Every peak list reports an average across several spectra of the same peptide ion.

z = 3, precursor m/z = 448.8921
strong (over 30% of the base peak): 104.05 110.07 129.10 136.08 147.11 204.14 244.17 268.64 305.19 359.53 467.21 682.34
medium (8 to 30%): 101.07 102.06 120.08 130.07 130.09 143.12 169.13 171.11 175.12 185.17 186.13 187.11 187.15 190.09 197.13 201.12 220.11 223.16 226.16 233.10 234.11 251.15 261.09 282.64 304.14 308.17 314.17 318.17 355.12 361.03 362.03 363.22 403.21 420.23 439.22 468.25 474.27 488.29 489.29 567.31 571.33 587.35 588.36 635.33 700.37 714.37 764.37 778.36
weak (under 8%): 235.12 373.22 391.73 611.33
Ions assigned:
147.11: y(1)
204.14: y(2)
305.19: y(3)
468.25: y(4)
567.31: y(5)
682.34: y(6)
304.14: b(2)
467.21: b(3)
234.11: b(3)^2
282.64: b(4)^2
778.36: b(6)
439.22: b(7)^2
129.10: y(1)-18
130.09: y(1)-17
186.13: y(2)-18
187.11: y(2)-17
403.21: b(3)-64
714.37: b(6)-64
314.17: internal VDV
104.05: imm M
136.08: imm Y
Proposed sequence: M(ox)RYPVDVYTGK
ID confidence: 0.99
Mods: oxidation on M1
Monoisotopic mass: 1343.6544 Da
Share of listed intensity explained: 46%
Bonds covered: 9 of 10
Organism: Escherichia coli
Order not fixed by the main ion series: M1-R2

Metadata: Species sampled: Escherichia coli. Note that fragmentation was by HCD.